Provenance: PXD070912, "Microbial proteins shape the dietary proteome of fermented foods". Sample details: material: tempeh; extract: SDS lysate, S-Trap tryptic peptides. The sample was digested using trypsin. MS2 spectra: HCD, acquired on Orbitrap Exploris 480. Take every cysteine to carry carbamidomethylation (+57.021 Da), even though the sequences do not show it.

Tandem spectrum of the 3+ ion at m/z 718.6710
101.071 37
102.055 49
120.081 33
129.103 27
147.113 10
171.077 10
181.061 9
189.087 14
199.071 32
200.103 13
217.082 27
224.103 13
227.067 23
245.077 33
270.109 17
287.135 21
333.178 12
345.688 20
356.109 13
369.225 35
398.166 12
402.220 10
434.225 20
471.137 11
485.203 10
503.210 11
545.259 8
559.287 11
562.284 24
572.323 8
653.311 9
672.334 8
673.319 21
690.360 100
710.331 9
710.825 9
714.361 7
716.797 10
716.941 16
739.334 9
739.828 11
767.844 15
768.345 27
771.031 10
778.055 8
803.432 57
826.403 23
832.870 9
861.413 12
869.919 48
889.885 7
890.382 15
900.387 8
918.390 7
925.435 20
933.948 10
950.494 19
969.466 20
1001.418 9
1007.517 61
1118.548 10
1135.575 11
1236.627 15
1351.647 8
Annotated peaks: {"y1 +K": 147.113, "y3 +GE": 333.178, "y4 +T": 434.225, "y5 +Q": 562.284, "y7 +LQ": 803.432, "y7(2+)": 402.220, "y8 +F": 950.494, "y9 +G": 1007.517, "y10 +Q": 1135.575, "y11 +T": 1236.627, "y12 +N[+0.9840]": 1351.647, "y15(2+) +GKD": 826.403, "y16(2+) +S": 869.919, "y17(2+) +Q": 933.948, "y18(2+) +A": 969.466, "b2 +ES": 217.082, "b5 +AQS": 503.210, "b9": 918.390, "y1-H2O": 129.103, "y5-NH3": 545.259, "y6-H2O": 672.334, "y6-NH3": 673.319, "y10-NH3": 1118.548, "y10-H2O(2+)": 559.287, "y16-NH3(2+)": 861.413, "y17-NH3(2+)": 925.435, "b2-H2O": 199.071, "b3-H2O": 270.109, "b4-H2O": 398.166, "b5-H2O": 485.203, "b10-H2O": 1001.418, "a1": 102.055, "a2": 189.087, "a9": 890.382, "int(AQ)": 200.103, "int(SAQ)": 287.135, "imm(Q)": 101.071, "imm(F)": 120.081}
Match: ESAQSGKDN[+0.9840]TQGFLQQTGEK (confident)
Modified residues: deamidation on N9; Calculated mass: 2152.9873 Da; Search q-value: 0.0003; Residues whose order the peaks leave open: E1-S2, G6-D8, L14-Q15, G18-E19